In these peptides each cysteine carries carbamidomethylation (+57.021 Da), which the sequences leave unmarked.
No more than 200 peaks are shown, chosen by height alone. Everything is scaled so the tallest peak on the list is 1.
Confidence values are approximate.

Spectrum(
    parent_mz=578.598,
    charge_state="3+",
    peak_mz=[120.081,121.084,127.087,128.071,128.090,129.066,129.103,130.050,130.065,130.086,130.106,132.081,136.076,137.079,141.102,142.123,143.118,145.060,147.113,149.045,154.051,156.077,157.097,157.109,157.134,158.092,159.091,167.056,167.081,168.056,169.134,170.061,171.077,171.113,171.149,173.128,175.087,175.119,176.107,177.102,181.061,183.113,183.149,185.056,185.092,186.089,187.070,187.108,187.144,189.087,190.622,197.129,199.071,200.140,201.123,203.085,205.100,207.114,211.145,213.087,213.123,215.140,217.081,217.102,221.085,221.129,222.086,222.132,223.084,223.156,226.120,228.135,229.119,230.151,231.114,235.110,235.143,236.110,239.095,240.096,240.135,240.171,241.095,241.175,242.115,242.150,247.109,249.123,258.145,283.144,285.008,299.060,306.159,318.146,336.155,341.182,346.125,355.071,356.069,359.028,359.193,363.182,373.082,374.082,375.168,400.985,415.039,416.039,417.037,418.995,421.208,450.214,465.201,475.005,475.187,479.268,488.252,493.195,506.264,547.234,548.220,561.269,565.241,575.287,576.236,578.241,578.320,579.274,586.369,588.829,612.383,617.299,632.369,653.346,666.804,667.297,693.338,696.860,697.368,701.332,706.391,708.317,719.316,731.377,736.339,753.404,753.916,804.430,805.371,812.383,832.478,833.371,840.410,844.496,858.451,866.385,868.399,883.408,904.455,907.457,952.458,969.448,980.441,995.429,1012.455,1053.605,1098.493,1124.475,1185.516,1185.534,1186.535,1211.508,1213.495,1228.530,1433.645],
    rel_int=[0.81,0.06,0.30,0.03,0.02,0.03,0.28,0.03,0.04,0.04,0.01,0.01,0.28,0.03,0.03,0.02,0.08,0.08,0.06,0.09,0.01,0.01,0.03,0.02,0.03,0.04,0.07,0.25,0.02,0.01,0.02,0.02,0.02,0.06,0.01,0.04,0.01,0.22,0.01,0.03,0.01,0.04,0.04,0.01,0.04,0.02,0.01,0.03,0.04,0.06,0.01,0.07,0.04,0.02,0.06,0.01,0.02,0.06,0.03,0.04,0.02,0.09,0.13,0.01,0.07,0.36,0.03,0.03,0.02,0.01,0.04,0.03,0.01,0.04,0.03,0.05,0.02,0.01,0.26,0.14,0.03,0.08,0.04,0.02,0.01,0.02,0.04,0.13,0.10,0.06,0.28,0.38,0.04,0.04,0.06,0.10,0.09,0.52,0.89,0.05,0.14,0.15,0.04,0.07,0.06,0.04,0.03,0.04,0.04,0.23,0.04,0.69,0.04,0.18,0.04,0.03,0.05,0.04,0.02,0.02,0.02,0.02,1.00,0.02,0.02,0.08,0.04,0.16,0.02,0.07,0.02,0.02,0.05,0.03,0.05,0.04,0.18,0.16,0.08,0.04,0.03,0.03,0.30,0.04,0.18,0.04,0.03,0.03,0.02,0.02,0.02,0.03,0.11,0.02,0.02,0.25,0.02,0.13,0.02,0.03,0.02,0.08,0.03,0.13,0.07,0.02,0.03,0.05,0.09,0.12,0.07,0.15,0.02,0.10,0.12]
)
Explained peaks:
- 175.12: y1 +R
- 306.16: y2 +M
- 363.18: y3 +G
- 450.21: y4 +S
- 565.24: y5 +D
- 736.34: y6 +K(+43.01)
- 883.41: y7 +F
- 1012.46: y8 +E
- 1228.53: y10 +SE
- 145.06: b2 +SG
- 258.15: b3 +I
- 359.19: b4 +T
- 506.26: b5 +F
- 157.11: y1-H2O
- 158.09: y1-NH3
- 547.23: y5-H2O
- 548.22: y5-NH3
- 719.32: y6-NH3
- 866.39: y7-NH3
- 995.43: y8-NH3
- 1124.48: y9-NH3
- 1211.51: y10-NH3
- 240.14: b3-H2O
- 341.18: b4-H2O
- 488.25: b5-H2O
- 575.29: b6-H2O
- 833.37: b8-H2O
- 980.44: b9-H2O
- 230.15: a3
- 318.15: internal-TFS-H2O
- 336.16: internal-TFS
- 346.13: internal-SEE
- 465.20: internal-TFSE
- 493.20: internal-FSEE
- 120.08: Imm-F
- 121.08: Imm-F iso1
Peptide call: SGITFSEEFK(+43.01)DSGMR 90%
Modified residues: carbamylation on K10; Molecular formula: C73H112N20O27S; Share of listed intensity explained: 36%; Bonds covered: 12 of 14; Order not fixed by the main ion series: S1-G2, S6-E7

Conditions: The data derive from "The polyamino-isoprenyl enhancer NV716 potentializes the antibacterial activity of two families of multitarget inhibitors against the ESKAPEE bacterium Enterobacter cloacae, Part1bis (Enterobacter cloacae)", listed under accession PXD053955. The sample derives from Enterobacter cloacae. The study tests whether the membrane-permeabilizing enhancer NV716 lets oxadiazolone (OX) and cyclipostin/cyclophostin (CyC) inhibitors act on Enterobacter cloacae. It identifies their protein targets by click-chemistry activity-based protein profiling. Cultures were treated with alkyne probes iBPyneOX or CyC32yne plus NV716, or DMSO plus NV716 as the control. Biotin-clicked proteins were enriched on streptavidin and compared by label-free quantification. Experimental condition: strain: ATCC 23355; material: cell lysate; extract: streptavidin enrichment of click-labelled proteins. The proteins had been digested by trypsin. The instrument was Q Exactive Plus. Fragments with a clear isotope pattern were recalculated as singly charged ions.